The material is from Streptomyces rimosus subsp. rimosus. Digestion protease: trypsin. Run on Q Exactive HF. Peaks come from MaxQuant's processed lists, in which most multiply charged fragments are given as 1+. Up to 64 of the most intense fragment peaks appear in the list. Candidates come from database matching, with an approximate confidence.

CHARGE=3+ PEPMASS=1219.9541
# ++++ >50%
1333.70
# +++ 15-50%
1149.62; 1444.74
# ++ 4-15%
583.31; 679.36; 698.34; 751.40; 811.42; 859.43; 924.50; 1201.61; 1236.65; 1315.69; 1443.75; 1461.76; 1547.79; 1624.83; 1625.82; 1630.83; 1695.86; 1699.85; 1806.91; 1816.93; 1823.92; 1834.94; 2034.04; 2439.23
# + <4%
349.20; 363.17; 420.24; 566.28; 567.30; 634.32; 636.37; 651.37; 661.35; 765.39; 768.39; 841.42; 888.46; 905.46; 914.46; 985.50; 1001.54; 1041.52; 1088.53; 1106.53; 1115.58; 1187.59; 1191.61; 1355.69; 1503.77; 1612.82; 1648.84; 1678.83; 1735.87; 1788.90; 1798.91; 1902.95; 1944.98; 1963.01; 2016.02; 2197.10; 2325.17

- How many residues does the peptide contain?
  The peptide is 34 residues long.

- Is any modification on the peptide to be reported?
  No, there is none to report.

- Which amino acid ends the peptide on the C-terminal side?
  Lysine, i.e. K.

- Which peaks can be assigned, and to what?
  420.24 y4, 583.31 y5 +Y, 698.34 y6 +D, 811.42 y7 +L, 924.50 y8 +L, 1149.62 y10 +PQ, 1236.65 y11 +S, 1333.70 y12 +P, 1461.76 y13 +Q, 1624.83 y14 +Y, 1695.86 y15 +A, 1823.92 y16 +Q, 2439.23 y22, 566.28 b5, 679.36 b6 +I, 905.46 b8 +PE, 1106.53 b11 +GGS, 1547.79 b15, 1648.84 b16 +T, 1735.87 b17 +S, 1834.94 b18 +V, 1963.01 b19 +Q, 2034.04 b20 +A, 2197.10 b21 +Y, 2325.17 b22 +Q, 1315.69 y12-H2O, 1443.75 y13-H2O, 1444.74 y13-NH3, 1678.83 y15-NH3, 1806.91 y16-NH3, 661.35 b6-H2O, 1088.53 b11-H2O, 1201.61 b12-H2O, 765.39 b15-H2O++, 1630.83 b16-H2O, 859.43 b17-H2O++, 1816.93 b18-H2O, 1944.98 b19-H2O, 2016.02 b20-H2O, 651.37 a6, 363.17 internal QAY, 636.37 internal PSPQLL, 1625.82 y14 iso1

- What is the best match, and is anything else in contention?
  * MSLPHIPEGGSIINTTSVQAYQPSPQLLDYATTK (confident, 99%)

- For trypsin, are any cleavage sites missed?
  Missed cleavages: none.

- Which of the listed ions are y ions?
  y4, y5, y6, y7, y8, y10, y11, y12, y13, y14, y15, y16 and y22.

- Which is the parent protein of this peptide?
  Oxidoreductase YghA (yghA, A0ABY3ZC41), residues 173 to 206.